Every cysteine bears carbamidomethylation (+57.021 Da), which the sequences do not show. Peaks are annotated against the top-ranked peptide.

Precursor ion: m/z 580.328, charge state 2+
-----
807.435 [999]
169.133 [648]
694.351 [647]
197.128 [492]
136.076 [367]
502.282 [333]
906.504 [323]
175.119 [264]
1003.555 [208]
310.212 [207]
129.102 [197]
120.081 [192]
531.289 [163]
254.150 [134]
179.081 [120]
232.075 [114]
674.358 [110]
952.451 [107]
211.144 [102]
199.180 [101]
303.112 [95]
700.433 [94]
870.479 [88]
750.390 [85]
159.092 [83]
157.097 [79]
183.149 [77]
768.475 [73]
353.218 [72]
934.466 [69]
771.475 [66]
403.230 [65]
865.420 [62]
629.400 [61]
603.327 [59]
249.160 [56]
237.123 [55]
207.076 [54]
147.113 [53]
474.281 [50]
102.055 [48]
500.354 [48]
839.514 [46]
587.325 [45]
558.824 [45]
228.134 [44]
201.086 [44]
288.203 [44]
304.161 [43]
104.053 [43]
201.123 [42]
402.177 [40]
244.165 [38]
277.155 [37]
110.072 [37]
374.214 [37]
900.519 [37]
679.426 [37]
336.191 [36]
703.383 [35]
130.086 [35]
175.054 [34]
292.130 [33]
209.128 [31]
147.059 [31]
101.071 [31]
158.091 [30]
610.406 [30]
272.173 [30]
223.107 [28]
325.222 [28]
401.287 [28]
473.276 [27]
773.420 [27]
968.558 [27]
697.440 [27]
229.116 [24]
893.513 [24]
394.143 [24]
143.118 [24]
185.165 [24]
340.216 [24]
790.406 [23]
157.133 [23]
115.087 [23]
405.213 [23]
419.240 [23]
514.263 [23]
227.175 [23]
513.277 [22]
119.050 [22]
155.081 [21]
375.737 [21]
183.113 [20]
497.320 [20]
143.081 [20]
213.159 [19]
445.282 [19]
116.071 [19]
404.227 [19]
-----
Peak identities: 101.071: immonium Q, 102.055: immonium E, 129.102: a1, 136.076: immonium Y, 157.097: b1, 158.091: y1-17, 169.133: internal PV-28, 175.119: y1, 185.165: internal VL-28, 197.128: internal PV, 201.123: internal VE-28, 213.159: internal VL, 228.134: internal QV, 229.116: internal VE, 249.160: internal LY-28, 254.150: b2, 277.155: internal LY, 292.130: internal YQ, 304.161: y2, 310.212: internal PVL, 325.222: a3, 353.218: b3, 403.230: y3, 405.213: internal LYQ, 473.276: internal PVLY, 502.282: y8^2, 513.277: y4-18, 514.263: y4-17, 531.289: y4, 694.351: y5, 790.406: y6-17, 807.435: y6, 906.504: y7, 1003.555: y8
Best match: [+43.0058]-LPVLYQVER
How sure: 99%
Theoretical neutral mass: 1158.6397 Da
Share of listed intensity explained: 64%
Protein: Acyl-coenzyme A thioesterase 8 (ACOT8, O14734)
Residues: 92-100
Protein's organism: Homo sapiens
Neutral mass: 1158.641 Da
Stretches of unproven order: none

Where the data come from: The sample comes from Homo sapiens. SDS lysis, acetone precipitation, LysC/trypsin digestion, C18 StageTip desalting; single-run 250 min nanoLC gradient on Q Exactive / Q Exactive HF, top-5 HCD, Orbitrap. Sample details: material: cell line; strain: KURAMOCHI. The digest was prepared with trypsin. For these spectra the fragmentation method was HCD.